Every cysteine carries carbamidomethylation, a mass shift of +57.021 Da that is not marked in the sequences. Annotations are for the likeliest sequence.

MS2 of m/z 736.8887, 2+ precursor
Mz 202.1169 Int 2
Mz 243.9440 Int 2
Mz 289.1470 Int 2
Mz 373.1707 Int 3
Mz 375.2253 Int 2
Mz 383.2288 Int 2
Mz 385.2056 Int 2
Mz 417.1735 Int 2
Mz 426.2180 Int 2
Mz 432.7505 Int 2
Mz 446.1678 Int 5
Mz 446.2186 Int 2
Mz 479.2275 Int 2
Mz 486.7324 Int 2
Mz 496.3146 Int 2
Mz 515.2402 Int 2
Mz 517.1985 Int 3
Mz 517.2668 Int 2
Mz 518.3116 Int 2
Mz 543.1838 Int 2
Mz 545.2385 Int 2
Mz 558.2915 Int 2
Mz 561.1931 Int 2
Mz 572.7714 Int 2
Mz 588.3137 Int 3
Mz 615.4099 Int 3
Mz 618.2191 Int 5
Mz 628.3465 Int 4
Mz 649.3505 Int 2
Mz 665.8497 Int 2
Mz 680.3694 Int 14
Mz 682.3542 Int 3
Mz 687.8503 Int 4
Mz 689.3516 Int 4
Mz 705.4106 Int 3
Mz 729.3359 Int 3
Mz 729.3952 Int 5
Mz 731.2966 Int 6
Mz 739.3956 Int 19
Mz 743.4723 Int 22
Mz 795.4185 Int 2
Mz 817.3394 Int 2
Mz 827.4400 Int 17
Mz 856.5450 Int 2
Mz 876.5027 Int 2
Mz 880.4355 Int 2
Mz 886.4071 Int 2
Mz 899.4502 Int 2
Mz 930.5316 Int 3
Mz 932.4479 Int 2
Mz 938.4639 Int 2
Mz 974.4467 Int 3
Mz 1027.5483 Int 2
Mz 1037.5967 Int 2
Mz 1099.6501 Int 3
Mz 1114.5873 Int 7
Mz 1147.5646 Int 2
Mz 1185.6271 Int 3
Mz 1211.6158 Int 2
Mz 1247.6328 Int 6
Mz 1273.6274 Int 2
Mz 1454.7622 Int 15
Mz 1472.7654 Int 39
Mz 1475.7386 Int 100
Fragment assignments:
  680.3694 y4
  827.4400 y5
  1027.5483 y7
  1114.5873 y8
  1185.6271 y9
  446.2186 b5
  515.2402 b6-H2O
  938.4639 b9-H2O
  1472.7654 precursor
Call: SLSASSLFYK[+86.0368]QR
How sure: 0.40
Measured neutral mass: 1471.763 Da

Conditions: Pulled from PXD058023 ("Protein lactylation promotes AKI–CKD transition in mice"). The sample derives from Mus musculus. Sample details: material: kidney. Protease: trypsin. Instrument of acquisition: timsTOF Pro. Processing: isotope clusters collapsed and converted to charge 1; other peaks left as measured.